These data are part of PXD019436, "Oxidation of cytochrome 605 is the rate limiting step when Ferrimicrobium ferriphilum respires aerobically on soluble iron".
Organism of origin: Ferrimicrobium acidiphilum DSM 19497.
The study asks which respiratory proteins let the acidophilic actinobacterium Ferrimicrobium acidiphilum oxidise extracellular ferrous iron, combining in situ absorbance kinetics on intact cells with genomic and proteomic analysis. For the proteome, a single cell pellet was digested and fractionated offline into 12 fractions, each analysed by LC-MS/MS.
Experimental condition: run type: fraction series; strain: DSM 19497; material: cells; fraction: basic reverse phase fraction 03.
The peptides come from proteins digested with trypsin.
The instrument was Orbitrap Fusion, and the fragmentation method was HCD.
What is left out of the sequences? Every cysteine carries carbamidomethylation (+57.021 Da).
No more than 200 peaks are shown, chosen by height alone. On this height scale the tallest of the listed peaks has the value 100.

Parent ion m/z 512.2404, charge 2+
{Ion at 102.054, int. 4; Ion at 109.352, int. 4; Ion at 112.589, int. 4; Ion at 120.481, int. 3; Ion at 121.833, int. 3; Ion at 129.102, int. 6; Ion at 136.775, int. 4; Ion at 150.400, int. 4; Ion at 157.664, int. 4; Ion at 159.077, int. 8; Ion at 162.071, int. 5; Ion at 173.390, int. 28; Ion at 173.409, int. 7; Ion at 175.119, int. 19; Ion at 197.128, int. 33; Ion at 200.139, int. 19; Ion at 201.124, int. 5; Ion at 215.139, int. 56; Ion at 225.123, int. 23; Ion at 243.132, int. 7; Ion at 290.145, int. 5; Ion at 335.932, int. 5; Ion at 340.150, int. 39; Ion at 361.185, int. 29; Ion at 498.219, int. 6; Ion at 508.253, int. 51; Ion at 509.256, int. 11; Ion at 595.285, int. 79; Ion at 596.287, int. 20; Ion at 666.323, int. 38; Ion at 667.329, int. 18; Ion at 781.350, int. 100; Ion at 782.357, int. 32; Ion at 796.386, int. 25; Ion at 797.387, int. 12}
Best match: ELDASFADR [99%]
Modified residues: none
Chemical formula: C43H66N12O17
Cleavages seen: 7 of 8
Source protein: Acetyltransferase (GNAT) family protein (FEAC_03650, A0A0D8FYW7)
Protein's organism: Ferrimicrobium acidiphilum
Measured neutral mass: 1022.466 Da
Residues the ladder does not order: E1-L2
Fragment assignments: a1 = 102.054 | int(AS) = 159.077 | y1 = 175.119 | a2 = 215.139 | b2-H2O = 225.123 | b2 = 243.132 | y2 = 290.145 | b3-H2O = 340.150 | y3 = 361.185 | b5-H2O = 498.219 | y4 = 508.253 | y4 isotope = 509.256 | y5 = 595.285 | y5 isotope = 596.287 | y6 = 666.323 | y6 isotope = 667.329 | y7 = 781.350 | y7 isotope = 782.357